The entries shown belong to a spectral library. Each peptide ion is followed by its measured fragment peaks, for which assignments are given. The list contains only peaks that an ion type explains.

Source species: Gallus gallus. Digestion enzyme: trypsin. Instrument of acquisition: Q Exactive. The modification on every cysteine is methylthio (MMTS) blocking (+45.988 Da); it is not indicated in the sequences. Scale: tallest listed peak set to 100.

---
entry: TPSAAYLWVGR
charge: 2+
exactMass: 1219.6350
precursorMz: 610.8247
peak_list:
  136.076: 30  # immonium Y
  157.110: 17  # y1-H2O
  171.111: 42  # a2
  175.119: 19  # y1
  230.114: 8  # internal SAA
  232.141: 11  # y2
  238.116: 12  # internal PSA-H2O
  256.132: 13  # internal PSA
  258.143: 10  # a3
  268.129: 23  # b3-H2O
  331.210: 10  # y3
  339.166: 7  # b4-H2O
  410.209: 9  # b5-H2O
  517.289: 31  # y4
  560.303: 14  # y10^2
  630.372: 43  # y5
  793.436: 58  # y6
  864.473: 57  # y7
  935.508: 46  # y8
  1022.540: 100  # y9
  1119.583: 10  # y10
Assignment confidence: almost certain

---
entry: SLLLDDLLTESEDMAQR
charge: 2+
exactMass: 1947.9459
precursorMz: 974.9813
peak_list:
  101.071: 7  # immonium Q
  104.053: 4  # immonium M
  175.119: 19  # y1
  201.124: 64  # b2
  215.139: 4  # internal LT
  229.118: 11  # internal LD
  296.196: 6  # b3-H2O
  303.177: 7  # y2
  314.206: 51  # b3
  342.202: 16  # internal LLD
  344.145: 15  # internal LDD
  374.213: 12  # y3
  427.292: 5  # b4
  457.229: 15  # internal LLDD
  505.257: 26  # y4
  524.307: 7  # b5-H2O
  542.316: 9  # b5
  620.277: 12  # y5
  639.335: 19  # b6-H2O
  657.349: 17  # b6
  749.330: 11  # y6
  752.419: 10  # b7-H2O
  770.424: 7  # b7
  836.356: 41  # y7
  947.396: 5  # y8-H2O
  965.399: 39  # y8
  1066.447: 100  # y9
  1161.506: 7  # y10-H2O
  1179.527: 73  # y10
  1292.607: 21  # y11
  1407.642: 24  # y12
  1504.646: 8  # y13-H2O
  1522.674: 49  # y13
  1635.742: 20  # y14
Assignment confidence: almost certain

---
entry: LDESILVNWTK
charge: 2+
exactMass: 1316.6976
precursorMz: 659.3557
peak_list:
  102.055: 33  # immonium E
  147.113: 74  # y1
  159.092: 66  # immonium W
  201.121: 90  # a2
  229.118: 100  # b2
  427.181: 37  # b4-H2O
  434.239: 27  # y3
  445.192: 23  # b4
  548.282: 59  # y4
  647.349: 59  # y5
  760.437: 82  # y6
  873.514: 22  # y7
  960.541: 29  # y8
  1089.589: 21  # y9
  1204.619: 18  # y10
Assignment confidence: almost certain